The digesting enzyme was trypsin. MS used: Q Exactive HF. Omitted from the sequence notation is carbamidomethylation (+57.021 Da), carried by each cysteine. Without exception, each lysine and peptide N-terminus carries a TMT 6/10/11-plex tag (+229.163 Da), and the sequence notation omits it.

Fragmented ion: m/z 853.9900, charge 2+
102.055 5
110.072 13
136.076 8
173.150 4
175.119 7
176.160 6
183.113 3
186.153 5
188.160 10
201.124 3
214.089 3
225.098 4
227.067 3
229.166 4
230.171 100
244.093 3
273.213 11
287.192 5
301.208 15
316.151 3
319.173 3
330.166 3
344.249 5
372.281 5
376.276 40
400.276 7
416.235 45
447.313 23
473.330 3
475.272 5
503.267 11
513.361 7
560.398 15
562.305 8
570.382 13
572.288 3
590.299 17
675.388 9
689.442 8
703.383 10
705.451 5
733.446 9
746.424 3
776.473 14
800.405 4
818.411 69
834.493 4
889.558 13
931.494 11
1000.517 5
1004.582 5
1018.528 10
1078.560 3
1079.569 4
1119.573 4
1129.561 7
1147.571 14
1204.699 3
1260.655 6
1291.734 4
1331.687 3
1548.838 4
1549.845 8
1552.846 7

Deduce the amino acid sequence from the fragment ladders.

For the precursor at m/z 853.9900 in charge state 2+, the neutral mass is 1705.965 Da.

Starting from water plus a proton (19.018), the y series reads from the C-terminus:
y1 376.276: +357.258 = K(+229.16)
y2 447.313: +71.037 = A
y3 560.398: +113.085 = L/I
y4 689.442: +129.044 = E
y5 776.473: +87.031 = S
y6 889.558: +113.085 = L/I
y7 1004.582: +115.024 = D
y9 1204.699: +200.117 = a gap, perhaps L/I + S, or T + V
y10 1291.734: +87.035 = S
From the end of the y ladder to the whole peptide (MH+): 415.24 = a gap, perhaps W, or A + D, or E + G, after taking off the terminal +229.16

b series, reading in from the N-terminus, initial value a proton (1.007):
b1 301.208: +300.201 = A with the terminal +229.16
b2 416.235: +115.027 = D
b3 503.267: +87.032 = S
b4 590.299: +87.032 = S
b5 703.383: +113.084 = L/I
b6 818.411: +115.028 = D
b7 931.494: +113.083 = L/I
b8 1018.528: +87.034 = S
b9 1147.571: +129.043 = E
b10 1260.655: +113.084 = L/I
b11 1331.687: +71.032 = A
Last b ion to whole peptide (MH+, less water): 357.28 = K(+229.16)

ADSSLDLSELAK, calculated mass 1705.950 Da, is the peptide that was matched. The ladders do not distinguish L from I.

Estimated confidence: 99%
Assignments:
  376.276 y1
  447.313 y2
  560.398 y3
  689.442 y4
  776.473 y5
  889.558 y6
  1004.582 y7
  1204.699 y9
  1291.734 y10
  301.208 b1
  416.235 b2
  503.267 b3
  590.299 b4
  703.383 b5
  818.411 b6
  931.494 b7
  1018.528 b8
  1147.571 b9
  1260.655 b10
  1331.687 b11
  572.288 b4-18
  800.405 b6-18
  1000.517 b8-18
  1129.561 b9-18
  273.213 a1
  475.272 a3
  562.305 a4
  675.388 a5
  1119.573 a9
  183.113 internal SL-18
  201.124 internal SL
  316.151 internal SLD
  330.166 internal LSE
  102.055 imm(E)
  230.171 tag ion